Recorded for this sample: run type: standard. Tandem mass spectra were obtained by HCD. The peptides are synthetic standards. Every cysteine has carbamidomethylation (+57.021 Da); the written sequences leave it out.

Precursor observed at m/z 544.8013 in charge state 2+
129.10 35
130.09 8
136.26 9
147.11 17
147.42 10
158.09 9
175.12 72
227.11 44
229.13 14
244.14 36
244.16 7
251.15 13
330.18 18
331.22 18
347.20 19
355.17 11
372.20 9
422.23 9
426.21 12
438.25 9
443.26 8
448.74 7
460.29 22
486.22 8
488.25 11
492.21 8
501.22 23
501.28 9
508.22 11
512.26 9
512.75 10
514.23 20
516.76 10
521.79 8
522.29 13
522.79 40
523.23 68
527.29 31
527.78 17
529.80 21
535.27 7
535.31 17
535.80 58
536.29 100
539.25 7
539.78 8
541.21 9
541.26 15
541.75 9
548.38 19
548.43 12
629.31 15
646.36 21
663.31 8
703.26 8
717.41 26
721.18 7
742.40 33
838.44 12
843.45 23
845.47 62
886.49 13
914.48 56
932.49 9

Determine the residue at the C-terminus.
That is arginine (R).

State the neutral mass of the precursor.
It is 1087.588 Da, since (m/z − 1.00728) × 2 gives that value.

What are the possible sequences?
{"SRQAWLTAR": "99%"}

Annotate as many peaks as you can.
y1-NH3 158.09
y1 175.12
b2-NH3 227.11
y2-NH3 229.13
b2 244.14
y3-NH3 330.18
y3 347.20
b3-NH3 355.17
b3 372.20
b7^2 422.23
b4-NH3 426.21
y4-NH3 443.26
b8-H2O^2 448.74
y4 460.29
y8^2 501.28
precursor-H2O^2 535.80
precursor-NH3^2 536.29
b5 629.31
y5 646.36
y6 717.41
b6 742.40
b7 843.45
y7 845.47
a8 886.49
b8 914.48

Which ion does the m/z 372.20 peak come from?
m/z 372.20 is identified as b3, representing the first 3 residues (SRQ), charge 1+.

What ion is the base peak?
The annotation at m/z 536.29 is precursor-NH3^2, which stands for the whole peptide after loss of ammonia.